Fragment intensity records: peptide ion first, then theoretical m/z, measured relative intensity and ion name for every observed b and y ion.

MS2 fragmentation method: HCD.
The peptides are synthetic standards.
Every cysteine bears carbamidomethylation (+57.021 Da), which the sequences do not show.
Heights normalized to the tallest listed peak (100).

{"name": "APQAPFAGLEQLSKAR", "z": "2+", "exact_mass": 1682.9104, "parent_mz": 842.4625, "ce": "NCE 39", "peak_mz": [169.097, 175.119, 297.156, 368.193, 461.283, 574.367, 658.870, 702.426, 831.468, 944.552, 1001.574, 1072.611, 1219.679, 1316.732, 1387.769, 1515.828], "intensity": [10, 21, 37, 22, 9, 4, 5, 11, 9, 4, 35, 28, 15, 100, 23, 8], "annotation": ["b2", "y1", "b3", "b4", "y4", "y5", "y12 2+", "y6", "y7", "y8", "y9", "y10", "y11", "y12", "y13", "y14"]}

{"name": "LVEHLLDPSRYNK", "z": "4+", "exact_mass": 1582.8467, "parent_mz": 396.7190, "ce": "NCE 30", "peak_mz": [147.113, 213.160, 240.134, 261.156, 334.180, 342.202, 382.706, 414.891, 440.220, 457.905, 479.261, 490.928, 496.762, 553.304, 580.320, 592.345, 621.833, 667.352, 686.354, 764.405, 879.432, 992.516, 1105.600], "intensity": [16, 4, 2, 3, 2, 2, 100, 14, 9, 4, 28, 7, 7, 7, 2, 4, 10, 10, 2, 25, 8, 7, 2], "annotation": ["y1", "b2", "b4 2+", "y2", "y5 2+", "b3", "y6 2+", "y10 3+", "y7 2+", "y11 3+", "b4", "y12 3+", "y8 2+", "y9 2+", "y4", "b5", "y10 2+", "y5", "y11 2+", "y6", "y7", "y8", "y9"]}

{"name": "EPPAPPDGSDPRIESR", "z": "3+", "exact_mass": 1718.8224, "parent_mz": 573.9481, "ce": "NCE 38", "peak_mz": [175.119, 227.103, 262.151, 324.155, 330.693, 379.219, 391.194, 504.278, 508.760, 566.273, 589.298, 614.799, 663.326, 665.325, 698.844, 704.325, 747.371, 757.432, 795.897], "intensity": [12, 12, 12, 2, 1, 100, 1, 3, 9, 2, 1, 8, 12, 1, 4, 1, 5, 11, 1], "annotation": ["y1", "b2", "y2", "b3", "y5 2+", "y6 2+", "y3", "y4", "y9 2+", "y10 2+", "b6", "y11 2+", "y12 2+", "b13 2+", "y13 2+", "b7", "y14 2+", "y6", "y15 2+"]}

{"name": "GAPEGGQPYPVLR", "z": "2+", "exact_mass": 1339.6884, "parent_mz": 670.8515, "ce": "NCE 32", "peak_mz": [129.066, 175.119, 226.119, 288.203, 355.161, 372.724, 387.271, 412.183, 469.204, 484.324, 558.296, 597.263, 606.822, 642.341, 647.388, 694.315, 744.440, 857.379, 872.499, 929.520, 986.542, 1115.584, 1212.637], "intensity": [2, 7, 3, 3, 2, 1, 1, 2, 23, 18, 1, 4, 63, 1, 4, 1, 100, 1, 6, 11, 41, 14, 4], "annotation": ["b2", "y1", "b3", "y2", "b4", "y6 2+", "y3", "b5", "b6", "y4", "y10 2+", "b7", "y11 2+", "y12 2+", "y5", "b8", "y6", "b9", "y7", "y8", "y9", "y10", "y11"]}

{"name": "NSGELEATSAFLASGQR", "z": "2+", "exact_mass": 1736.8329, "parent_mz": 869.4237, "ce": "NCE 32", "peak_mz": [175.119, 202.082, 259.104, 303.178, 360.199, 388.146, 447.231, 501.230, 518.268, 519.272, 630.273, 631.352, 701.310, 778.421, 802.358, 849.458, 889.390, 936.490, 1037.537, 1108.575, 1237.617, 1350.701, 1479.744, 1536.765], "intensity": [11, 50, 19, 2, 12, 49, 29, 15, 38, 5, 8, 28, 4, 41, 2, 35, 1, 67, 84, 100, 76, 41, 6, 7], "annotation": ["y1", "b2", "b3", "y2", "y3", "b4", "y4", "b5", "y5", "y10 2+", "b6", "y6", "b7", "y7", "b8", "y8", "b9", "y9", "y10", "y11", "y12", "y13", "y14", "y15"]}

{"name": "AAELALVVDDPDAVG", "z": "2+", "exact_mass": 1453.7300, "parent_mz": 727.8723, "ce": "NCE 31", "peak_mz": [143.081, 175.108, 272.124, 385.208, 456.245, 458.225, 569.329, 668.398, 767.466, 787.347, 882.493, 997.520, 1209.600, 1280.637], "intensity": [20, 47, 42, 41, 94, 29, 100, 81, 19, 14, 6, 10, 7, 5], "annotation": ["b2", "y2", "b3", "b4", "b5", "y5", "b6", "b7", "b8", "y8", "b9", "b10", "b12", "b13"]}

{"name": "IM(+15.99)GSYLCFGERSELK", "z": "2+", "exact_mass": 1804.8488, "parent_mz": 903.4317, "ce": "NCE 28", "peak_mz": [147.113, 260.197, 261.127, 318.148, 405.180, 568.244, 632.373, 773.372, 818.437, 846.890, 965.505, 1125.536, 1238.620, 1401.683, 1545.737], "intensity": [39, 53, 34, 15, 26, 17, 37, 84, 45, 53, 41, 80, 42, 26, 100], "annotation": ["y1", "y2", "b2", "b3", "b4", "b5", "y5", "y13 2+", "y7", "y14 2+", "y8", "y9", "y10", "y11", "y13"]}

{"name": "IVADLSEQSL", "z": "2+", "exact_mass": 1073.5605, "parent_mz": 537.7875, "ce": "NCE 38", "peak_mz": [132.102, 213.160, 219.134, 284.197, 347.193, 399.224, 512.308, 599.340], "intensity": [100, 52, 71, 8, 6, 44, 5, 5], "annotation": ["y1", "b2", "y2", "b3", "y3", "b4", "b5", "b6"]}

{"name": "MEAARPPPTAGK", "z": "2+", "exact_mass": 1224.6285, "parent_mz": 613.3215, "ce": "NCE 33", "peak_mz": [147.113, 204.134, 261.090, 275.171, 328.663, 332.127, 377.189, 403.165, 473.272, 476.239, 483.280, 511.758, 547.801, 559.266, 570.325, 656.318, 667.377, 823.478, 894.516, 951.472, 965.553, 1022.509, 1079.530, 1094.595], "intensity": [38, 64, 45, 39, 10, 18, 13, 7, 15, 9, 35, 4, 20, 100, 13, 5, 75, 10, 6, 24, 34, 37, 34, 12], "annotation": ["y1", "y2", "b2", "y3", "b6 2+", "b3", "b7 2+", "b4", "y5", "b9 2+", "y10 2+", "b10 2+", "y11 2+", "b5", "y6", "b6", "y7", "y8", "y9", "b9", "y10", "b10", "b11", "y11"]}

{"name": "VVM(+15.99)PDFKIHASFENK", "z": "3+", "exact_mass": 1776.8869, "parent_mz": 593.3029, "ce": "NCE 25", "peak_mz": [147.113, 199.144, 261.156, 346.180, 348.172, 416.701, 473.243, 537.267, 558.259, 610.825, 624.299, 668.338, 695.336, 716.865, 759.376, 790.382, 816.398, 832.395, 839.917, 945.479, 1073.574, 1220.642], "intensity": [5, 24, 7, 24, 1, 2, 1, 1, 1, 12, 4, 4, 6, 100, 6, 47, 1, 6, 3, 3, 1, 1], "annotation": ["y1", "b2", "y2", "b3", "y6 2+", "y7 2+", "y8 2+", "y4", "b5", "y10 2+", "y5", "y11 2+", "y6", "y12 2+", "b13 2+", "y13 2+", "b14 2+", "y7", "y14 2+", "y8", "y9", "y10"]}